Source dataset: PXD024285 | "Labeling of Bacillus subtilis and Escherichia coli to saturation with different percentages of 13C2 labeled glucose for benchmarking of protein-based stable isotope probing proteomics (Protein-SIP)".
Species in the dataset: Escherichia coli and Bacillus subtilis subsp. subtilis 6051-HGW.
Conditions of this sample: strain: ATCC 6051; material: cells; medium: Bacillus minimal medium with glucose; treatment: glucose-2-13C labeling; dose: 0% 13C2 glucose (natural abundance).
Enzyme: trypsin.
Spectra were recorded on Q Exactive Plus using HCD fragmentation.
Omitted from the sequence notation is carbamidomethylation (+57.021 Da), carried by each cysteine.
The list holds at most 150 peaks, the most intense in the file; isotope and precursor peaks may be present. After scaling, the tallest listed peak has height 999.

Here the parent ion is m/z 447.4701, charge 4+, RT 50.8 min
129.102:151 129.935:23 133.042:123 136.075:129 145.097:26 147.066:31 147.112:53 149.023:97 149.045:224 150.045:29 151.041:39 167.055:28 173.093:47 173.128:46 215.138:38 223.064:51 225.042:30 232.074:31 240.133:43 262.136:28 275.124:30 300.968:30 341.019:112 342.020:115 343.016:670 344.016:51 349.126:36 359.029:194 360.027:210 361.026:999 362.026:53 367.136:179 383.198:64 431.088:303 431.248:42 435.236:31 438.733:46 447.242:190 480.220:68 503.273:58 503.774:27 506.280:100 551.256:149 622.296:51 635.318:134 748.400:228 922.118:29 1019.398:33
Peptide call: DNHIAACGSILEACKK
ID confidence: high, 99%
Could also be: nothing close
Molecular formula: C73H123N23O25S2
Calculated monoisotopic mass: 1785.8502 Da
Mass error: +0.6 ppm
Matched intensity: 26%
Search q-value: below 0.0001
Protein: Probable nicotinate-nucleotide pyrophosphorylase [carboxylating] (nadC, P39666)
Order taken from the database: D1-H3, G8-S9, C14-K15
Fragment ions: y1-H2O 129.102 | imm. C(cam) 133.042 | y1 147.112 | b3-H2O 349.126 | b3 367.136 | y7 2+ 431.248 | y3 435.236 | b4 480.220 | y9 2+ 503.273 | y9 2+ M+1 503.774 | y4 506.280 | b5 551.256 | b6 622.296 | y5 635.318 | y6 748.400